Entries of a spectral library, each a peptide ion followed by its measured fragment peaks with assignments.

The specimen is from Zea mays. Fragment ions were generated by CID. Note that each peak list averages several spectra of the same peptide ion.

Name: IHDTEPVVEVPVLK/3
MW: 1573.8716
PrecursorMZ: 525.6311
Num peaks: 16
456.3106 45 y4
467.2165 8 b4
555.3754 26 y5
568.2651 6 a5
578.2470 13 b5-H2O
596.2583 100 b5
666.4090 10 y6-H2O
684.4179 58 y6
693.3104 21 b6
764.3852 9 a7
774.3639 11 b7-H2O
783.4866 83 y7
792.3771 55 b7
882.5531 8 y8
891.4476 9 b8
1020.4812 6 b9
Confidence: firm, 99%

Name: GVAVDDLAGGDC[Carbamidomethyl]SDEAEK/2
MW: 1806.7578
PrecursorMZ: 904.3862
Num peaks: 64
347.1833 23 y3
349.1438 23
397.1613 23
428.2805 30
442.2226 33 b5
467.1347 33
471.2046 26
528.2739 28
540.2419 32
557.2510 58 b6
566.1593 29
588.2944 27
642.2891 35
670.3293 65 b7
674.8433 26
678.2822 23 y6
683.2465 31
713.2440 23
723.3114 28
723.3538 23 b8-H2O
741.3719 59 b8
742.2602 39
758.3196 27
762.3120 24
770.3304 41
785.3300 28
790.6799 33
791.3100 31
793.3350 35
794.8466 32
799.3944 25
805.3470 27
806.5339 24
816.2768 22
817.2868 32
820.2844 23 y7-H2O
826.3413 23 y16(2+)
826.8277 59
829.2100 24
833.3766 27
835.8698 42
842.8676 28
851.3855 29
859.8444 25
863.8276 28
873.8210 41
875.4214 23
882.8336 45
895.8776 52 parent-NH3(2+)
897.8809 33
906.4169 51
906.4787 34
1010.3833 49 y9
1067.3743 100 y10
1068.3962 24
1069.3824 34
1084.5277 29
1131.4417 25
1138.4359 54 y11
1204.5566 23
1207.5208 27
1251.5135 29 y12
1481.5621 28 y14
1482.5690 30 y14 M+1
Confidence: firm, 99%

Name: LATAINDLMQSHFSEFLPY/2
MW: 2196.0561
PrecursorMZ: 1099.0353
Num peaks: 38
279.1286 100 y2
339.1966 4 b4-H2O
357.2075 6 b4
392.2117 23 y3
442.2945 5 a5
470.2896 10 b5
539.2792 5 y4
584.3333 5 b6
668.3194 4 y5
699.3561 9 b7
755.3529 3 y6
774.3392 4
812.3653 5
812.4406 10 b8
820.8768 5 b15-H2O(2+)
821.3786 5 b15-NH3(2+)
829.8846 11 b15(2+)
830.3860 15 b15(2+) M+1
846.8778 4
847.3772 5
867.9008 3
868.4016 5
889.4190 8
894.4121 8 b16-H2O(2+)
903.4173 40 b16(2+)
925.4559 4
937.4483 3
943.4817 6 b9
945.9613 9
950.9542 9 b17-H2O(2+)
959.9585 47 b17(2+)
976.4448 3
1008.4869 6 b18(2+)
1039.4796 3 y8
1071.5378 5 b10
1090.5133 5 parent-NH3(2+)
1254.5646 4 y10
1385.6010 3 y11
Confidence: firm, 99%